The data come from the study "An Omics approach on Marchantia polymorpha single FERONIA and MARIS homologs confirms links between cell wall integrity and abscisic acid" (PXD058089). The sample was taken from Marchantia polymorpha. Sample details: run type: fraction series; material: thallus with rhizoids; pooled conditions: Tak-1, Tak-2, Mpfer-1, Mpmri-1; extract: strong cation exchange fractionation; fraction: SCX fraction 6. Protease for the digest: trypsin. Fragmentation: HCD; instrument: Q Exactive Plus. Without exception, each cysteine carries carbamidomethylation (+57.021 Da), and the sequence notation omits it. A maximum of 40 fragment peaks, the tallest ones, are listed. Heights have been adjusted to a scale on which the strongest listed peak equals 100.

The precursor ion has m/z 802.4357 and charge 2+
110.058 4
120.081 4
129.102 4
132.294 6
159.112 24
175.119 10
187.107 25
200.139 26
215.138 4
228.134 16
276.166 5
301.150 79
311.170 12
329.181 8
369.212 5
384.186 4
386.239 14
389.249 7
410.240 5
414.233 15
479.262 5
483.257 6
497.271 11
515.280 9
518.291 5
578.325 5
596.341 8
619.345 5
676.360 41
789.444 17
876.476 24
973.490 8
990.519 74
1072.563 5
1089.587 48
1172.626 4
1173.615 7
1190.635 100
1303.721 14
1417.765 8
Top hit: SVNITVNSIGTELTR
Match probability: 0.99
Elemental formula: C67H118N20O25
Precursor error: -0.5 ppm
Explained intensity: 93%
Taxon: Marchantia polymorpha
Order not fixed by the main ion series: S1-V2
Assignments:
110.058 4 unassigned
120.081 4 unassigned
129.102 4 unassigned
132.294 6 unassigned
159.112 24 a(2)+
175.119 10 y(1)+
187.107 25 b(2)+
200.139 26 NI-CO internal
215.138 4 IT internal
228.134 16 NI internal
276.166 5 y(2)+
301.150 79 b(3)+
311.170 12 NIT-H2O internal
329.181 8 NIT internal
369.212 5 unassigned
384.186 4 unassigned
386.239 14 a(4)+
389.249 7 y(3)+
410.240 5 unassigned
414.233 15 b(4)+
479.262 5 unassigned
483.257 6 unassigned
497.271 11 b(5)-H2O+
515.280 9 b(5)+
518.291 5 y(4)+
578.325 5 unassigned
596.341 8 b(6)-H2O+
619.345 5 y(5)+
676.360 41 y(6)+
789.444 17 y(7)+
876.476 24 y(8)+
973.490 8 y(9)-NH3+
990.519 74 y(9)+
1072.563 5 y(10)-NH3+
1089.587 48 y(10)+
1172.626 4 y(11)-H2O+
1173.615 7 y(11)-NH3+
1190.635 100 y(11)+
1303.721 14 y(12)+
1417.765 8 y(13)+